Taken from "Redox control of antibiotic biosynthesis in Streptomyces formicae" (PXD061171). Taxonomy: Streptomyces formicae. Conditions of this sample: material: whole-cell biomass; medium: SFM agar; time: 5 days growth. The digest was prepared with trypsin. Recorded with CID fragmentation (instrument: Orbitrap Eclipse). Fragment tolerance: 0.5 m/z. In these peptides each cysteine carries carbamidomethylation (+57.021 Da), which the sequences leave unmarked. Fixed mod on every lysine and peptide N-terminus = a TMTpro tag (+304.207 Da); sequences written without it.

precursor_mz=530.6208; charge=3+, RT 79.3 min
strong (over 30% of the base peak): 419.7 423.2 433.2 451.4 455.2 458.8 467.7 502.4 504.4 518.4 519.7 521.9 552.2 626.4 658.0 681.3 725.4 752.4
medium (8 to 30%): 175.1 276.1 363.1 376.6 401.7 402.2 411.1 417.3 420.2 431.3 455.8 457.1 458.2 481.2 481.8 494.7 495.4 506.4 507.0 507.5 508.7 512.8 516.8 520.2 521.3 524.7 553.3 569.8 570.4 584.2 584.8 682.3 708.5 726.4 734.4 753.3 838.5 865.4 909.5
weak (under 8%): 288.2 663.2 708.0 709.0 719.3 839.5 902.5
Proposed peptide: YSAVLAEEFTR
Confidence: firm
Modified residues: only the fixed ones
Formula: C66[13C]7H113N15[15N]2O22
Monoisotopic mass: 1588.8422 Da
Mass error: -1.0 ppm
Explained intensity: 53%
Backbone bonds with an ion: 9 of 10
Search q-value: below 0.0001
Measured neutral mass: 1588.841 Da
Order not shown by the fragments: Y1-S2
Fragment assignments: 175.1: y1; 276.1: y2; 376.6: y6^2; 419.7: b5^2; 423.2: y3; 433.2: y7^2; 455.2: b6^2; 518.4: y9^2; 519.7: b7^2; 524.7: precursor-H2O^3; 552.2: y4; 553.3: y4 M+1; 584.2: b8^2; 626.4: b3; 658.0: b9^2; 681.3: y5; 682.3: y5 M+1; 708.5: b10^2; 725.4: b4; 726.4: b4 M+1; 734.4: y6-H2O; 752.4: y6; 753.3: y6 M+1; 838.5: b5; 839.5: b5 M+1; 865.4: y7; 909.5: b6